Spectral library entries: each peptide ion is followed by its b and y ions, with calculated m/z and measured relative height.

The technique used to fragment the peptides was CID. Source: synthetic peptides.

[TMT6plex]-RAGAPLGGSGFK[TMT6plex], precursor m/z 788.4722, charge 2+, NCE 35
376.2757	72	y_1
386.2713	43	b_1
398.2556	1	b_6 2+
426.7663	5	b_7 2+
447.7660	3	y_7 2+
455.2770	2	b_8 2+
457.3084	5	b_2
496.2923	1	y_8 2+
498.7930	6	b_9 2+
514.3299	20	b_3
523.3442	11	y_2
527.3038	10	b_10 2+
531.8109	5	y_9 2+
560.3217	7	y_10 2+
580.3656	28	y_3
585.3670	28	b_4
595.8402	2	y_11 2+
600.8380	8	b_11 2+
667.3976	22	y_4
682.4198	7	b_5
724.4191	38	y_5
781.4406	85	y_6
795.5038	2	b_6
852.5253	9	b_7
894.5247	9	y_7
909.5468	9	b_8
991.5774	100	y_8
996.5788	5	b_9
1053.6002	9	b_10
1062.6145	14	y_9
1119.6360	26	y_10
1190.6731	80	y_11
1200.6687	36	b_11

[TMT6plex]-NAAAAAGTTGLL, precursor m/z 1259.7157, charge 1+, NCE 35
415.2502	12	b_2
486.2874	20	b_3
557.3245	48	b_4
628.3616	60	b_5
632.3614	2	y_7
699.3987	46	b_6
703.3985	1	y_8
756.4202	25	b_7
774.4356	2	y_9
845.4727	2	y_10
857.4678	35	b_8
916.5098	2	y_11
958.5155	26	b_9
1015.5370	47	b_10
1128.6211	100	b_11

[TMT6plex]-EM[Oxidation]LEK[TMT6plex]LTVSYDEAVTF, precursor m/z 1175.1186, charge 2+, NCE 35
359.2128	1	b_1
566.2820	1	y_5
619.3323	3	b_3
709.9201	12	b_8 2+
748.3749	5	b_4
753.4361	6	b_9 2+
834.9678	4	b_10 2+
892.4813	56	b_11 2+
931.4044	2	y_8
957.0026	32	b_12 2+
992.5211	96	b_13 2+
996.0159	7	y_15 2+
1030.4728	1	y_9
1042.0553	100	b_14 2+
1092.5791	29	b_15 2+
1105.6328	3	b_5
1131.5204	1	y_10
1218.7168	5	b_6
1319.7645	3	b_7
1418.8329	8	b_8
1505.8650	2	b_9
1601.8624	2	y_12

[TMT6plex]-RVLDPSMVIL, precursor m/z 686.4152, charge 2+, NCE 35
245.1860	2	y_2
344.2544	1	y_3
386.2713	1	b_1
449.2714	2	b_6 2+
514.7916	30	b_7 2+
564.3259	100	b_8 2+
598.4238	4	b_3
620.8679	95	b_9 2+
659.3796	39	y_6
713.4507	100	b_4
897.5355	1	b_6
1028.5760	9	b_7
1127.6444	17	b_8

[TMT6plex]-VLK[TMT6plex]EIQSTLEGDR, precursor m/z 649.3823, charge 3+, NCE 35
329.2386	15	b_1
347.1674	27	y_3
400.2939	15	b_3 2+
442.3227	8	b_2
464.8152	90	b_4 2+
476.2100	5	y_4
521.3572	58	b_5 2+
585.3865	58	b_6 2+
589.2940	7	y_5
628.9026	34	b_7 2+
679.4264	27	b_8 2+
690.3417	7	y_6
735.9684	31	b_9 2+
752.9120	10	y_11 2+
777.3737	19	y_7
799.5806	3	b_3
800.4897	55	b_10 2+
809.4541	55	y_12 2+
829.0005	10	b_11 2+
886.5139	100	b_12 2+
905.4323	20	y_8
928.6232	3	b_4
1018.5164	14	y_9
1041.7073	3	b_5
1147.5590	5	y_10
1169.7659	2	b_6
1617.9009	1	y_12

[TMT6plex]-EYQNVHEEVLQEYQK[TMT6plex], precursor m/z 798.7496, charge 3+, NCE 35
359.2128	3	b_1
376.2757	25	y_1
500.7561	17	b_6 2+
504.3343	26	y_2
519.2951	1	y_6 2+
565.2774	27	b_7 2+
629.7987	65	b_8 2+
633.3506	1	y_8 2+
650.3347	4	b_3
667.3976	51	y_3
679.3329	100	b_9 2+
697.8719	2	y_9 2+
735.8749	43	b_10 2+
764.3776	11	b_4
766.4013	70	y_10 2+
815.9355	1	y_11 2+
863.4460	23	b_5
864.4255	54	b_12 2+
872.9570	1	y_12 2+
924.4988	39	y_5
936.9863	1	y_13 2+
945.9572	19	b_13 2+
1000.5049	8	b_6
1009.9865	33	b_14 2+
1018.5179	3	y_14 2+
1037.5829	30	y_6
1129.5476	2	b_7
1136.6512	8	y_7
1258.5901	1	b_8
1265.6938	6	y_8
1357.6586	3	b_9
1394.7365	4	y_9
1470.7427	3	b_10

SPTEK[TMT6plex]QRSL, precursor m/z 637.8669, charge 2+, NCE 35
185.0921	1	b_2
286.1397	2	b_3
375.2350	5	y_3
415.1823	9	b_4
430.7794	98	y_5 2+
450.7531	6	b_6 2+
495.3007	17	y_6 2+
503.2936	17	y_4
528.8036	100	b_7 2+
545.8245	38	y_7 2+
572.3196	55	b_8 2+
594.3509	64	y_8 2+
772.4402	19	b_5
860.5515	16	y_5
900.4988	12	b_6
989.5941	8	y_6
1090.6418	3	y_7

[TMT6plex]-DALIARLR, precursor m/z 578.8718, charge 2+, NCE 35
175.1190	9	y_1
258.1743	1	y_4 2+
288.2030	7	y_2
314.7163	2	y_5 2+
345.1971	75	b_1
371.2583	1	y_6 2+
406.7769	100	y_7 2+
416.2343	13	b_2
435.2740	22	b_6 2+
444.3041	49	y_3
491.8160	26	b_7 2+
515.3412	22	y_4
529.3184	33	b_3
628.4253	10	y_5
642.4024	18	b_4
713.4395	12	b_5
741.5094	7	y_6
812.5465	60	y_7
869.5406	9	b_6
982.6247	21	b_7

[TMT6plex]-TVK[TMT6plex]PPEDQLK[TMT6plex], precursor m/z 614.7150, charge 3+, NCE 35
331.2179	27	b_1
376.2757	50	y_1
394.2757	59	b_3 2+
430.2863	23	b_2
431.2476	5	y_5 2+
442.8021	9	b_4 2+
479.7740	5	y_6 2+
489.3598	23	y_2
528.3004	36	y_7 2+
555.8498	100	b_6 2+
617.4184	18	y_3
677.3926	39	b_8 2+
706.9293	39	y_8 2+
732.4453	36	y_4
733.9346	30	b_9 2+
756.4635	20	y_9 2+
787.5442	45	b_3
861.4879	5	y_5
958.5406	14	y_6
1055.5934	77	y_7
1225.7192	5	b_7

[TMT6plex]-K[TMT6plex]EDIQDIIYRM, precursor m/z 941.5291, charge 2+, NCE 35
306.1594	1	y_2
469.2228	4	y_3
536.8238	4	b_5 2+
582.3068	6	y_4
583.7974	1	y_9 2+
587.4281	15	b_1
594.3373	47	b_6 2+
650.8793	19	b_7 2+
695.3909	95	y_5
707.4213	19	b_8 2+
716.4707	21	b_2
788.9530	8	b_9 2+
810.4178	13	y_6
831.4976	100	b_3
867.0035	20	b_10 2+
944.5817	4	b_4
1051.5604	82	y_8
1072.6403	8	b_5
1166.5874	16	y_9
1187.6672	98	b_6
1295.6300	9	y_10
1300.7513	10	b_7
1413.8353	7	b_8
1576.8987	4	b_9

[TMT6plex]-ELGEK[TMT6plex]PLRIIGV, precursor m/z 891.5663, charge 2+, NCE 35
359.2128	23	b_1
384.2605	1	y_7 2+
472.2969	17	b_2
529.3184	13	b_3
557.3770	10	y_5
562.8895	34	y_8 2+
613.3815	7	b_7 2+
627.4108	9	y_9 2+
655.9215	12	y_10 2+
658.3609	41	b_4
670.4610	29	y_6
691.4320	81	b_8 2+
712.4636	67	y_11 2+
747.9741	47	b_9 2+
767.5138	48	y_7
804.5161	100	b_10 2+
833.0268	56	b_11 2+
1015.6188	34	b_5
1112.6716	2	b_6
1124.7717	43	y_8
1225.7556	6	b_7
1253.8143	5	y_9
1310.8357	26	y_10
1423.9198	21	y_11
1608.0249	5	b_10

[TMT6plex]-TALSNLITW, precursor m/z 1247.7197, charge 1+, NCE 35
402.2550	4	b_2
515.3391	9	b_3
602.3711	7	b_4
716.4140	30	b_5
829.4981	77	b_6
942.5822	100	b_7
1043.6299	58	b_8

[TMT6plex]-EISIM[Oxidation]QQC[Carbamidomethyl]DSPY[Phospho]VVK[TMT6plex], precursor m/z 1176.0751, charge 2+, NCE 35
359.2128	6	b_1
376.2757	23	y_1
472.2969	12	b_2
475.3441	10	y_2
559.3289	13	b_3
574.4125	7	y_3
638.7960	2	y_8 2+
672.4130	16	b_4
702.8253	2	y_9 2+
766.8545	1	y_10 2+
817.4422	5	y_4
819.4484	14	b_5
896.9142	3	y_12 2+
914.4950	26	y_5
947.5070	30	b_6
996.9723	4	y_14 2+
1001.5270	100	y_6
1075.5656	13	b_7
1116.5540	14	y_7
1235.5962	5	b_8
1276.5846	4	y_8
1350.6230	71	b_9
1437.6552	18	b_10
1679.7372	8	y_11
1777.7375	2	b_12
1792.8212	1	y_12
1876.8060	2	b_13
1879.8533	7	y_13
1975.8744	9	b_14
1992.9374	1	y_14